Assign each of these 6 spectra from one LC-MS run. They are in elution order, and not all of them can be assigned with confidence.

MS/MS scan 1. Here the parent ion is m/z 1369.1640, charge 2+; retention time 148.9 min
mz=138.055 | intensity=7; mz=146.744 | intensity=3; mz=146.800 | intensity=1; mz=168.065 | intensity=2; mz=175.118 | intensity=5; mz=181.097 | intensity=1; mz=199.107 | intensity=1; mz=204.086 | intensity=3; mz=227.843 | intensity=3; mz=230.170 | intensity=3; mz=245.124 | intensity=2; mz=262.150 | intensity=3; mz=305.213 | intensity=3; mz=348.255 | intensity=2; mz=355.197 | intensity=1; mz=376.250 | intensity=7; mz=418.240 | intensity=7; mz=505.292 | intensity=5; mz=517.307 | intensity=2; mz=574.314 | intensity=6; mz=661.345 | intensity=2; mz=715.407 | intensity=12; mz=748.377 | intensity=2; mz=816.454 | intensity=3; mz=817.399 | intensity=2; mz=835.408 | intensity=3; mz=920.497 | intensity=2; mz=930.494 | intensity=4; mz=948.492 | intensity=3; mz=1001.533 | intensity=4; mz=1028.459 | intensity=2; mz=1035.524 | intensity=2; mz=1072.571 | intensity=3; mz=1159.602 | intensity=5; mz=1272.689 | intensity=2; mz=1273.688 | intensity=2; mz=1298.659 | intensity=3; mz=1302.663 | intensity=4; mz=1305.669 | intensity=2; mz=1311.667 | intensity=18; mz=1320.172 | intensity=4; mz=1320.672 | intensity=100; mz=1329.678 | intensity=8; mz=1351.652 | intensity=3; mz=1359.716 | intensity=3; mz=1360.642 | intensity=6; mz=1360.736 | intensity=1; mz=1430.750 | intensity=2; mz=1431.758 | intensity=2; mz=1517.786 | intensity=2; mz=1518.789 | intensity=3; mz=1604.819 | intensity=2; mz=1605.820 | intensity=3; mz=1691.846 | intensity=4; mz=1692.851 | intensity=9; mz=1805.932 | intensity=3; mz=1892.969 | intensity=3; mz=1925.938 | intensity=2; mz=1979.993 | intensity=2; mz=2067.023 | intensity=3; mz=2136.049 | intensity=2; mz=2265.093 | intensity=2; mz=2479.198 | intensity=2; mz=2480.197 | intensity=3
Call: [+304.2071]-AES[+79.9663]SSSISSSASLSAANTPTVGVSR
Chance of being right: 85%
Also possible: [+304.2071]-AESS[+79.9663]SSISSSASLSAANTPTVGVSR [10%]
Too few site-determining ions to place the modification firmly.
Peak assignments (first sequence): {"y(1)+": 175.12, "y(2)+": 262.15, "y(4)+": 418.24, "y(5)+": 517.31, "y(7)+": 715.41, "y(8)+": 816.45, "y(9)+": 930.49, "y(10)+": 1001.53, "y(11)+": 1072.57, "y(12)+": 1159.60, "y(13)+": 1272.69, "y(14)+": 1359.72, "y(15)+": 1430.75, "y(16)+": 1517.79, "y(17)+": 1604.82, "y(18)+": 1691.85, "b(1)+": 376.25, "b(2)+": 505.29, "y(2)-NH3+": 245.12, "b(3)-H3PO4+": 574.31, "b(4)-H3PO4+": 661.35, "b(5)-H3PO4+": 748.38, "b(6)-H3PO4+": 835.41, "b(7)-H3PO4+": 948.49, "b(7)-H2O+": 1028.46, "b(8)-H3PO4+": 1035.52, "a(1)+": 348.26, "p-H3PO4++": 1320.17, "p-NH3++": 1360.64, "PTVG internal": 355.20, "cleaved tag": 305.21, "y(13)+ 13C": 1273.69, "y(15)+ 13C": 1431.76, "y(16)+ 13C": 1518.79, "y(17)+ 13C": 1605.82}

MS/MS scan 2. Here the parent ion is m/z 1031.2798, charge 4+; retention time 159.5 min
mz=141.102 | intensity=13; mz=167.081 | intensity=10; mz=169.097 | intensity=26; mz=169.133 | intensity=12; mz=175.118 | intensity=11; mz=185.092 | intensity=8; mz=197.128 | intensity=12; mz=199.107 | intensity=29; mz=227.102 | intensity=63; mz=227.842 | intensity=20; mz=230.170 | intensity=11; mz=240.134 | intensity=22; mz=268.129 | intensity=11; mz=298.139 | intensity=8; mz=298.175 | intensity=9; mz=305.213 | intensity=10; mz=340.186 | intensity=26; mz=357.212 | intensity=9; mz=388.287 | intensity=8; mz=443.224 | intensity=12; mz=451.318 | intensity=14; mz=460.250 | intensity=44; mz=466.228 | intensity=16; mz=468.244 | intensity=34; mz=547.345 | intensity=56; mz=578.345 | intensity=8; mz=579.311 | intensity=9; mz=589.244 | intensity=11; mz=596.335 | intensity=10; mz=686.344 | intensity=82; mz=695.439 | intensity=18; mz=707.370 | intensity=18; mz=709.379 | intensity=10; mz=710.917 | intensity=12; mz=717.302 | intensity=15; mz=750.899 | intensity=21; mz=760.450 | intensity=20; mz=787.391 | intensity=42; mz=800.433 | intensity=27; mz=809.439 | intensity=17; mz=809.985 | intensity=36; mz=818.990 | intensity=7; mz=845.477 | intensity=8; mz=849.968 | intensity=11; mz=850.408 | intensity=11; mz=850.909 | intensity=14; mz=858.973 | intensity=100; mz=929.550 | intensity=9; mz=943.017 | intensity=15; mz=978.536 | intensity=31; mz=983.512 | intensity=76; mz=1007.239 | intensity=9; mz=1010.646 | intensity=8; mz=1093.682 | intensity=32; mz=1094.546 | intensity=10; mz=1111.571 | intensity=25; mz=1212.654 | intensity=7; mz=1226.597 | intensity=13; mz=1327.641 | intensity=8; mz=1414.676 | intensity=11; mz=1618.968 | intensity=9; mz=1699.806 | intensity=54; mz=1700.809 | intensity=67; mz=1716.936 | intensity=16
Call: [+304.2071]-SSVK[+304.2071]T[+79.9663]PETVVPAAPELQPSTSTDQPVTPEPTSR
Chance of being right: 98%
Also possible: n/a
Peak assignments: {"y(1)+": 175.12, "y(4)+": 460.25, "y(6)+": 686.34, "y(7)+": 787.39, "y(9)+": 983.51, "y(10)+": 1111.57, "y(11)+": 1226.60, "y(12)+": 1327.64, "y(13)+": 1414.68, "y(16)+": 1699.81, "y(16)++": 850.41, "b(3)+": 578.35, "b(4)+": 1010.65, "b(5)++": 596.34, "b(7)++": 709.38, "b(9)++": 809.44, "b(10)+": 1716.94, "b(10)++": 858.97, "b(12)++": 943.02, "b(13)++": 978.54, "y(4)-NH3+": 443.22, "y(10)-NH3+": 1094.55, "b(5)-H3PO4+": 1093.68, "b(5)-H3PO4++": 547.35, "b(8)-H3PO4++": 710.92, "b(8)-H2O++": 750.90, "b(9)-H3PO4++": 760.45, "b(9)-H2O++": 800.43, "b(10)-H3PO4+": 1618.97, "b(10)-H3PO4++": 809.99, "b(10)-H2O++": 849.97, "b(13)-H3PO4++": 929.55, "PA-CO internal": 141.10, "PS-H2O internal": 167.08, "PA internal": 169.10, "VP-CO internal": 169.13, "PS internal": 185.09, "VP internal": 197.13, "TP internal": 199.11, "PE internal": 227.10, "PAA internal": 240.13, "APE internal": 298.14, "PVT internal": 298.18, "PEL internal": 340.19, "PAAPE internal": 466.23, "PELQ internal": 468.24, "PAAPEL internal": 579.31, "PSTSTD internal": 589.24, "cleaved tag": 305.21, "y(16)++ 13C": 850.91, "y(16)+ 13C": 1700.81}

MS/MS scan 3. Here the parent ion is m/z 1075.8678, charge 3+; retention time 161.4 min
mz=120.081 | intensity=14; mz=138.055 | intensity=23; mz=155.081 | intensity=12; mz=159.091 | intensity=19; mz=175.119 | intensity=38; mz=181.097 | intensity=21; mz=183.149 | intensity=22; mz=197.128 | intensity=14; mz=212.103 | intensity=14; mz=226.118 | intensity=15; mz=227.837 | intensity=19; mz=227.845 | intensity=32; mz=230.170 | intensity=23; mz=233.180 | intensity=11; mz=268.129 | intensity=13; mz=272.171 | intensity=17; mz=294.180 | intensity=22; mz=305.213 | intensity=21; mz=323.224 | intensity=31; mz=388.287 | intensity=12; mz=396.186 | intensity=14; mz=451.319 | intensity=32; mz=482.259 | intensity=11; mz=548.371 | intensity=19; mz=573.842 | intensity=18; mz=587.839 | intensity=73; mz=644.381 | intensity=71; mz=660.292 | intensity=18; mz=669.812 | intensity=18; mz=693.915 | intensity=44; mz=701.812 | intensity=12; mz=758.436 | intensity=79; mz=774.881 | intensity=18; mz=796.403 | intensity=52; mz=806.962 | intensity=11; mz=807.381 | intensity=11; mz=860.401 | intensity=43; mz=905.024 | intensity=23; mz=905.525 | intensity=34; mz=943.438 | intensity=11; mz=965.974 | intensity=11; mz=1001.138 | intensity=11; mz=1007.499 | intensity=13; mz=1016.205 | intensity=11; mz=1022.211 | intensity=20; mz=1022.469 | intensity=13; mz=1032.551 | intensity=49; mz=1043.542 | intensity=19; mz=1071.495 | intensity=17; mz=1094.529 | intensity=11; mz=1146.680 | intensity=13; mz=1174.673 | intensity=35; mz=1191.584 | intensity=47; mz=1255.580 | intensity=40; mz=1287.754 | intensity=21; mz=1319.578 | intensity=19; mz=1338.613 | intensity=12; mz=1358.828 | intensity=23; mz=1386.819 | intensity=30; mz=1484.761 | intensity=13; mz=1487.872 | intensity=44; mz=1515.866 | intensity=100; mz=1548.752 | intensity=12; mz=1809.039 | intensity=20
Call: [+304.2071]-RLLQETELVEPLT[+79.9663]PSGAM[+15.9949]PNQAQM[+15.9949]R
Chance of being right: 90%
Also possible: n/a
Peak assignments: {"y(1)+": 175.12, "y(7)+": 860.40, "y(12)+": 1319.58, "y(12)++": 660.29, "b(7)+": 1174.67, "b(7)++": 587.84, "b(8)+": 1287.75, "b(8)++": 644.38, "b(9)+": 1386.82, "b(9)++": 693.92, "b(10)+": 1515.87, "b(10)++": 758.44, "b(11)++": 806.96, "y(7)-CH4SO+": 796.40, "y(8)-CH4SO+": 943.44, "y(10)-CH4SO+": 1071.50, "y(12)-CH4SO+": 1255.58, "y(13)-H3PO4++": 701.81, "b(13)-H3PO4+": 1809.04, "b(13)-H3PO4++": 905.02, "a(7)+": 1146.68, "a(9)+": 1358.83, "a(10)+": 1487.87, "cleaved tag": 305.21, "b(13)-H3PO4++ 13C": 905.53}

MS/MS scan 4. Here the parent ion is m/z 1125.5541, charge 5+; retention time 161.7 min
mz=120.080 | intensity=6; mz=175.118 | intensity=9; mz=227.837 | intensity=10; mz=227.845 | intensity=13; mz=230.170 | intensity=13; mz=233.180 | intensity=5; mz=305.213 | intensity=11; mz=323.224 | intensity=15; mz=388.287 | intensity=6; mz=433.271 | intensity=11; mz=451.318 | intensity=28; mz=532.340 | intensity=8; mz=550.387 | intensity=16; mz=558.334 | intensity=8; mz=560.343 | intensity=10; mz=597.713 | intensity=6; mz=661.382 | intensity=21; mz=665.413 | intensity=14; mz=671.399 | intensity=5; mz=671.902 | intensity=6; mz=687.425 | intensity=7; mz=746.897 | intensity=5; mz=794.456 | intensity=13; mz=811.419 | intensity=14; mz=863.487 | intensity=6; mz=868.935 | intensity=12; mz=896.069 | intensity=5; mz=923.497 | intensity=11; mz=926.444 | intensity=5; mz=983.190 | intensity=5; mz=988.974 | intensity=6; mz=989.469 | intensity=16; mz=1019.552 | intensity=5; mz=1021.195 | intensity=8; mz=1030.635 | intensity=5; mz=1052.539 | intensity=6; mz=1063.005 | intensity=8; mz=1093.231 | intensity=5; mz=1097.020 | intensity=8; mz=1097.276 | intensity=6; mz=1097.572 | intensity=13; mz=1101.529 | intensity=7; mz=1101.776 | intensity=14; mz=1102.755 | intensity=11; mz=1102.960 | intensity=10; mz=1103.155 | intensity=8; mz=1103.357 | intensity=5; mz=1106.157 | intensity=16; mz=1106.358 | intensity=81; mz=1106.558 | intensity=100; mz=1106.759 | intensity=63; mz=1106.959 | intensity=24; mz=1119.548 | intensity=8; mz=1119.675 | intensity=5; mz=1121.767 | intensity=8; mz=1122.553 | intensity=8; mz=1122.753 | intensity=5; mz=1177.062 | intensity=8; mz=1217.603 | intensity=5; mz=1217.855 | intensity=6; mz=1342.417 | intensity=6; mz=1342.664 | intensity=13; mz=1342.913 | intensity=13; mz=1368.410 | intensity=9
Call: [+304.2071]-QVEPPAK[+304.2071]K[+304.2071]PATPAEDDEDDDIDLFGS[+79.9663]DNEEEDK[+304.2071]EAAQLR
Chance of being right: 85%
Also possible: n/a
Peak assignments: {"y(1)+": 175.12, "y(5)+": 558.33, "y(7)+": 1119.68, "y(7)++": 560.34, "y(10)++": 746.90, "y(11)++": 811.42, "b(1)+": 433.27, "b(2)+": 532.34, "b(3)+": 661.38, "b(8)++": 896.07, "b(8)+++": 597.71, "b(11)++": 1030.64, "b(11)+++": 687.43, "b(20)+++": 1021.20, "y(15)-H3PO4++": 988.97, "b(7)-NH3++": 671.40, "b(13)-NH3++": 1106.16, "immonium F": 120.08, "cleaved tag": 305.21, "b(7)-NH3++ 13C": 671.90}

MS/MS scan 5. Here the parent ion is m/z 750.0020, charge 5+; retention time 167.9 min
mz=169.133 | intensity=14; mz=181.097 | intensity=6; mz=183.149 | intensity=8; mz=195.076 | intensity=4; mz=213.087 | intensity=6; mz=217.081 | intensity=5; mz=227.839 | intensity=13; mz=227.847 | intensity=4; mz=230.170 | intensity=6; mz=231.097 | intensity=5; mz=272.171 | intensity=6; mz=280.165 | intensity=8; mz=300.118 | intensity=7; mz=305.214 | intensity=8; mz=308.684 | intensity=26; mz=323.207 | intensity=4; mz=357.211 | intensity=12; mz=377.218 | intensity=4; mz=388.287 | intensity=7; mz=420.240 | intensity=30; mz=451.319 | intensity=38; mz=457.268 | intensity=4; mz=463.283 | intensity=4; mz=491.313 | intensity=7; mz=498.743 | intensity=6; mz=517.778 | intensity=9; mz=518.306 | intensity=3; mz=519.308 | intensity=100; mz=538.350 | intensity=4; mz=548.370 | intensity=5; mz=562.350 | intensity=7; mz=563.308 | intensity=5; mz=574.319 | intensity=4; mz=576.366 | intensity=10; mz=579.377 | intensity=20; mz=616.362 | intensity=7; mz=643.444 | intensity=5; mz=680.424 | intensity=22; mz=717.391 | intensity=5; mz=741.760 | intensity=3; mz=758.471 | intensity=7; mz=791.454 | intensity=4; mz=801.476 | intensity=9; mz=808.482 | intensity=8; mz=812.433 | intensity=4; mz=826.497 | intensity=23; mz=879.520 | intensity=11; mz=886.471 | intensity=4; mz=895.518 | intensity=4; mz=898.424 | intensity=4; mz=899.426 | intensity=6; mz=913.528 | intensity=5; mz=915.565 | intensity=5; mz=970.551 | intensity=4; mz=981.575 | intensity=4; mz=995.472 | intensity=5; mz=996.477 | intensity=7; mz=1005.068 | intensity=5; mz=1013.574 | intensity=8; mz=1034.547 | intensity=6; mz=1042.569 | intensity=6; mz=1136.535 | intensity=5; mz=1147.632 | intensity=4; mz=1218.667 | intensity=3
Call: [+304.2071]-DVPPLSETEAT[+79.9663]PVPIK[+304.2071]DM[+15.9949]EIAQTQK[+304.2071]
Chance of being right: 50%
Also possible: [+304.2071]-DVPPLSET[+79.9663]EATPVPIK[+304.2071]DM[+15.9949]EIAQTQK[+304.2071] [50%]
Too few site-determining ions to place the modification firmly.
Peak assignments (first sequence): {"y(1)+": 451.32, "y(2)+": 579.38, "y(3)+": 680.42, "y(4)+": 808.48, "y(5)+": 879.52, "y(12)++": 1013.57, "b(1)+": 420.24, "b(2)+": 519.31, "b(3)+": 616.36, "b(5)+": 826.50, "b(6)+": 913.53, "b(7)+": 1042.57, "y(2)-NH3+": 562.35, "y(4)-NH3+": 791.45, "y(12)-CH4SO++": 981.58, "y(12)-NH3++": 1005.07, "b(6)-H2O+": 895.52, "a(2)+": 491.31, "ET-H2O internal": 213.09, "SE internal": 217.08, "ET internal": 231.10, "PIK[+304.2071] internal": 643.44, "PIK[+304.2071]D internal": 758.47, "PIK[+304.2071]DM[+15.9949]E internal": 1034.55, "cleaved tag": 305.21}

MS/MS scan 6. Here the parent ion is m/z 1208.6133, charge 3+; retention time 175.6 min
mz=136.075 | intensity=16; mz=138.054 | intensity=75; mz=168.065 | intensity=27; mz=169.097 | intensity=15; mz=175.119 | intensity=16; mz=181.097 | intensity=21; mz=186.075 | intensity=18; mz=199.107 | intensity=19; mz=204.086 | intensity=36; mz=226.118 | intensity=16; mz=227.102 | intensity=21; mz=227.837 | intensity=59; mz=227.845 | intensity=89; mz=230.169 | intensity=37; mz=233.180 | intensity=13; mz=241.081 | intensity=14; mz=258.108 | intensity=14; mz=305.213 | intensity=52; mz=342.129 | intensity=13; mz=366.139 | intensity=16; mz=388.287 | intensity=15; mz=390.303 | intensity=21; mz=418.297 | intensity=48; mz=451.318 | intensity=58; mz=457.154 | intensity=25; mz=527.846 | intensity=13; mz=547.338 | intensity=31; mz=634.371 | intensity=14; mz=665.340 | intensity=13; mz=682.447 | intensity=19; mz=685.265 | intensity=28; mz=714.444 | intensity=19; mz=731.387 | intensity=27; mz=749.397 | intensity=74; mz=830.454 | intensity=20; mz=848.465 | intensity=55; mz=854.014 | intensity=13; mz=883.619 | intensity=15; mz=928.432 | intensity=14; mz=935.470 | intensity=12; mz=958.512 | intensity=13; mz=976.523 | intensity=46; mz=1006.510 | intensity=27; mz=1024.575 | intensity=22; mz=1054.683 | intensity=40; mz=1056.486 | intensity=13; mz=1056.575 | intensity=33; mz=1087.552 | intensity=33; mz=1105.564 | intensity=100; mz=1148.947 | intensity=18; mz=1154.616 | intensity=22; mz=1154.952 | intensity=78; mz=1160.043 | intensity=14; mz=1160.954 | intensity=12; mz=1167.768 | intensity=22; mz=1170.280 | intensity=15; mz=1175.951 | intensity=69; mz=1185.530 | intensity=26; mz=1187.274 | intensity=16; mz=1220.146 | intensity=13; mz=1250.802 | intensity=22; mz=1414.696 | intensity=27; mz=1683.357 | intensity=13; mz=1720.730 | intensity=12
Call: [+304.2071]-IESDVQEPT[+79.9663]EPEDDLDIM[+15.9949]LGNK[+304.2071]K[+304.2071]
Chance of being right: 90%
Also possible: [+304.2071]-IES[+79.9663]DVQEPTEPEDDLDIM[+15.9949]LGNK[+304.2071]K[+304.2071] [10%]
Too few site-determining ions to place the modification firmly.
Peak assignments (first sequence): {"y(1)+": 451.32, "y(2)+": 883.62, "y(4)+": 1054.68, "y(4)++": 527.85, "y(5)+": 1167.77, "y(7)++": 714.44, "y(13)++": 1056.58, "b(1)+": 418.30, "b(2)+": 547.34, "b(3)+": 634.37, "b(4)+": 749.40, "b(5)+": 848.47, "b(6)+": 976.52, "b(7)+": 1105.56, "y(6)-CH4SO+": 1250.80, "y(7)-CH4SO++": 682.45, "y(13)-CH4SO++": 1024.58, "b(4)-H2O+": 731.39, "b(5)-H2O+": 830.45, "b(6)-H2O+": 958.51, "b(7)-H2O+": 1087.55, "b(10)-H3PO4+": 1414.70, "a(1)+": 390.30, "p-H3PO4+++": 1175.95, "p-CH4SO+++": 1187.27, "EP-CO internal": 199.11, "EP internal": 227.10, "QE internal": 258.11, "PED internal": 342.13, "PEDD internal": 457.15, "PEDDLD internal": 685.27, "cleaved tag": 305.21}

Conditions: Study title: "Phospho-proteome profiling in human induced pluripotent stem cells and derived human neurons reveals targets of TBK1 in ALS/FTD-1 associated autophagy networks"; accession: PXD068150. Organism: Homo sapiens. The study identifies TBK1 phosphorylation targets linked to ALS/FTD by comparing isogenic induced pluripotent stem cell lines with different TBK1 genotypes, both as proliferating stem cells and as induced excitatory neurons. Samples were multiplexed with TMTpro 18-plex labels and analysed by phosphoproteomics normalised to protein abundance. The sample: method: TMTpro 18-plex, Orbitrap HCD MS2. The proteins had been digested by trypsin. Fragmentation was carried out by HCD.